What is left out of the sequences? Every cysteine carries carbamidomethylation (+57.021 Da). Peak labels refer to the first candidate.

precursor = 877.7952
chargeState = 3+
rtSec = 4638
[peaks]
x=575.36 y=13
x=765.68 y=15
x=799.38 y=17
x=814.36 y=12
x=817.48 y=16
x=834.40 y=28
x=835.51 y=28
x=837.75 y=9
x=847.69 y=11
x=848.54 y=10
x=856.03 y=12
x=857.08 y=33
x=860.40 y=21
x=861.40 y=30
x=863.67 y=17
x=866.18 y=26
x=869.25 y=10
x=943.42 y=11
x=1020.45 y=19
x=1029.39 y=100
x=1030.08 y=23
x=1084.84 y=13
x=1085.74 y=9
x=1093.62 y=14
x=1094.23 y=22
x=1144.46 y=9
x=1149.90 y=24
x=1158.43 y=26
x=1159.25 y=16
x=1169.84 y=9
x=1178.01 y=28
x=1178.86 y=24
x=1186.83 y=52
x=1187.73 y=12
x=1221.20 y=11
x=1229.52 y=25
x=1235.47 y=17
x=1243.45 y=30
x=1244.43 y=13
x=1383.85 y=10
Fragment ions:
  575.36 y5
  765.68 b13 2+
  861.40 y8
  943.42 b16 2+
  1029.39 b18 2+
  1093.62 b19 2+
  1158.43 b20 2+
  1186.83 b21 2+
  1243.45 b22 2+ or y22-H2O 2+
Putative peptide: QSSVRVLTPYRLEQLNGDEEGIK
Estimated confidence: very likely
Theoretical neutral mass: 2630.3664 Da
Precursor mass error: -1.0 ppm
Matched intensity: 35%
Observed mass: 2630.364 Da

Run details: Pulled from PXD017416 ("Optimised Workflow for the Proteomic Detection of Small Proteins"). The sample originates from Bacillus subtilis subsp. subtilis str. 168. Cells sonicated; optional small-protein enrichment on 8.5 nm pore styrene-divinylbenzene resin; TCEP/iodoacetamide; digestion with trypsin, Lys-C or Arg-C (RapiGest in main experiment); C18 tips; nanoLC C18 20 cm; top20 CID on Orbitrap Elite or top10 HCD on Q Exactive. Conditions of this sample: strain: 168 trp+; material: cells; extract: Lys-C digest; method: LTQ Orbitrap Elite, CID. The digest was prepared with trypsin. Frag. method: CID. Expect fragment mass errors of up to 0.5 m/z.